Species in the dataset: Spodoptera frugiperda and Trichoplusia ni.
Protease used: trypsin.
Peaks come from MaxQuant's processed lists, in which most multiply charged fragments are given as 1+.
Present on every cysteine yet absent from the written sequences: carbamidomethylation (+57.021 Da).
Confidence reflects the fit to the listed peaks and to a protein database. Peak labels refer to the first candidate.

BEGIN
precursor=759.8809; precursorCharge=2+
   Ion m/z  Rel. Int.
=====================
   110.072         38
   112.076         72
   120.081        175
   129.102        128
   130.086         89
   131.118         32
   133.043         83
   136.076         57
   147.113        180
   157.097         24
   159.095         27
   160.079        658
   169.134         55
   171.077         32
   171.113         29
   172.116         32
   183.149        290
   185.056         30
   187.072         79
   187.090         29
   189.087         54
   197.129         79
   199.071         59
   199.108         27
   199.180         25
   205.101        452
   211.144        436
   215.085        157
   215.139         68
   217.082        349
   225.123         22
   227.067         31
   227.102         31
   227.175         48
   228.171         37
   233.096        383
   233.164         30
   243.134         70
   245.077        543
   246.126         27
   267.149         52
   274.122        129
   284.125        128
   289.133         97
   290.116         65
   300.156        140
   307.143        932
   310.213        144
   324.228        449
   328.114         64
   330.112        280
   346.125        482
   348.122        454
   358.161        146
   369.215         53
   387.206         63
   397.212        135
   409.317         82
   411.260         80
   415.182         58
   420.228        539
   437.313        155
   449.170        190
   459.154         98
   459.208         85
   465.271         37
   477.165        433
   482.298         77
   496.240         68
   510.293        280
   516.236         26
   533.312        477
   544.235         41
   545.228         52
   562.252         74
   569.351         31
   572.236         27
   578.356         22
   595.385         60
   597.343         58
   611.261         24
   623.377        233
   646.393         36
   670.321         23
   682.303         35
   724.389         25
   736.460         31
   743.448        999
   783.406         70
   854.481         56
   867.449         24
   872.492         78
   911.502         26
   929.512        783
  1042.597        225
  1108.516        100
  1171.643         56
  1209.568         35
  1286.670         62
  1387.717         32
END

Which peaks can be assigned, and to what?
y1 +K (147.113), y2 +C (307.143), y3 +L (420.228), y4 +L (533.312), y5 +I (646.393), y6 +P (743.448), y7 +E (872.492), y8 +G (929.512), y9 +I (1042.597), y10 +E (1171.643), y11 +D (1286.670), y12 +T (1387.717), b2 +MT (233.096), b3 +D (348.122), b4 +E (477.165), y1-H2O (129.102), y1-NH3 (130.086), y2-H2O (289.133), y2-NH3 (290.116), y7-H2O (854.481), y8-H2O (911.502), b2-H2O (215.085), b3-H2O (330.112), b4-H2O (459.154), b5-H2O (572.236), a2 (205.101), a4 (449.170), IG internal (171.113), PI-CO internal (183.149), GE internal (187.072), TD-CO internal (189.087), TD-H2O internal (199.071), EP-CO internal (199.108), IL-CO internal (199.180), PI internal (211.144), EI-CO internal (215.139), TD internal (217.082), EI-H2O internal (225.123), DE-H2O internal (227.067), EP internal (227.102), IL internal (227.175), EI internal (243.134), DE internal (245.077), LC-CO internal (246.126), LC internal (274.122), GEP internal (284.125), EIG internal (300.156), PIL internal (324.228), TDE-H2O internal (328.114), TDE internal (346.125), DEI internal (358.161), LLC internal (387.206), IGEP internal (397.212), DEIG internal (415.182), PILL internal (437.313), TDEI internal (459.208), PILLC internal (597.343), imm. C(cam) (133.043)

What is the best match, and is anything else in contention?
MTDEIGEPILLCK (99%)

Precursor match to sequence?
The theoretical m/z is 759.8808, which gives an error of +0.2 ppm.

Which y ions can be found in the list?
y1, y2, y3, y4, y5, y6, y7, y8, y9, y10, y11 and y12.

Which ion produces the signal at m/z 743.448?
The annotation at m/z 743.448 is y6, which stands for the last 6 residues (PILLCK), charge 1+.

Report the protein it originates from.
Asparagine--tRNA ligase, cytoplasmic (LOC118274672, A0A2H1VNU9, Spodoptera frugiperda), residues 430 to 442.